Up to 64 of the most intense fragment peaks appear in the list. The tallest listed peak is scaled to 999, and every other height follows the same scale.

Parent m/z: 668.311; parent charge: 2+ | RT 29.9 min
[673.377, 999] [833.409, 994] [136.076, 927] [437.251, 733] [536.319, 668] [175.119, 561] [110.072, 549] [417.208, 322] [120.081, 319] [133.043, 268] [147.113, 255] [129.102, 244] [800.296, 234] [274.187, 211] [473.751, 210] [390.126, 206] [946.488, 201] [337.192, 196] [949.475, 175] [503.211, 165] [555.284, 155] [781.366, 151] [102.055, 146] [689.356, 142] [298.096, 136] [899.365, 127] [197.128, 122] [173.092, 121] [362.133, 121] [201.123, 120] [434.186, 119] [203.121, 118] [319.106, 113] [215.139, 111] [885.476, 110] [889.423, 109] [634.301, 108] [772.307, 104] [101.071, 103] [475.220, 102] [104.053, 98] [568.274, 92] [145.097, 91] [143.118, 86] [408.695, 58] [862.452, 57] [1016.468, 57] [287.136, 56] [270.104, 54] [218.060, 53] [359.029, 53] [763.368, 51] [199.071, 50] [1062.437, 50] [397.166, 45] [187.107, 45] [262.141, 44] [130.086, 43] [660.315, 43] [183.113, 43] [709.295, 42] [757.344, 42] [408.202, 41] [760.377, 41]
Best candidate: (pyro)-QDYLC(cam)HVYVR (0.99)
Theoretical neutral mass: 1334.6078 Da; Share of listed intensity explained: 70%; Source protein: Synaptobrevin homolog YKT6 (YKT6, O15498); Taxon: Homo sapiens; Observed mass: 1334.607 Da; Order not shown by the fragments: Q1-D2
Peak assignments: y1 (175.119); y2 (274.187); y3 (437.251); y4 (536.319); y5 (673.377); y5 2+ (337.192); y6 (833.409); y6 2+ (417.208); y7 (946.488); y7 2+ (473.751); y8 2+ (555.284); b3 (390.126); b4 (503.211); b6 (800.296); b7 (899.365); b8 (1062.437); y6-NH3 2+ (408.695); a2 (199.071); a3 (362.133); a4 (475.220); a6 (772.307); int C(cam)H-CO (270.104); int C(cam)H (298.096); int C(cam)HV (397.166); immonium Q (101.071); immonium H (110.072); immonium C(cam) (133.043); immonium Y (136.076)

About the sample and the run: Origin (species): Homo sapiens. Conditions of this sample: run type: fraction series; strain: Hep3B; material: cells; health: hepatocellular carcinoma; method: Q Exactive, data-dependent LC-MS/MS; fraction: fraction 4. The fragments were produced by HCD.